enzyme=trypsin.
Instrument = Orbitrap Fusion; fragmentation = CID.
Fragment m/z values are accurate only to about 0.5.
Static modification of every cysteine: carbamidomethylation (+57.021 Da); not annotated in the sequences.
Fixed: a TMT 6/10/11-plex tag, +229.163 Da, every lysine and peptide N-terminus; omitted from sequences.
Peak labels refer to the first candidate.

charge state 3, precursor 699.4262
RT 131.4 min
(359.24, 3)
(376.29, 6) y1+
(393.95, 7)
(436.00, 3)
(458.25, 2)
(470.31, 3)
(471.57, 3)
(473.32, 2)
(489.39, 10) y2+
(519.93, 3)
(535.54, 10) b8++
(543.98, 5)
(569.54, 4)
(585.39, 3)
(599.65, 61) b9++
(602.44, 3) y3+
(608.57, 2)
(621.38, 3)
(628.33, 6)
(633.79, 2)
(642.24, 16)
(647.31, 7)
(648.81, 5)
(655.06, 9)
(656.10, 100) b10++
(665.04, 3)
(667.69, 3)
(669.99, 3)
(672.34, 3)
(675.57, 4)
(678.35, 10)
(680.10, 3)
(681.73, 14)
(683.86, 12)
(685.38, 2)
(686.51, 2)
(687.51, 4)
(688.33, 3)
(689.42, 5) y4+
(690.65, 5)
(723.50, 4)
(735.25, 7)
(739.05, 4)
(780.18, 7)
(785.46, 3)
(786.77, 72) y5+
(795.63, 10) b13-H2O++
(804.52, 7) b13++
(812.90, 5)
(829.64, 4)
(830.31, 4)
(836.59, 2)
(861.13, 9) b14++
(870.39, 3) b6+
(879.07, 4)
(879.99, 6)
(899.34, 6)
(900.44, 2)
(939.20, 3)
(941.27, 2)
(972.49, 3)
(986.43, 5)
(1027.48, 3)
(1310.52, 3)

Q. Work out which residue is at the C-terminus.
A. K, that is, lysine.

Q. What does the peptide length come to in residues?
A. The peptide is 15 residues long.

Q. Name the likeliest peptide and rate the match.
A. VLHGYAAQQLPSLLK, secure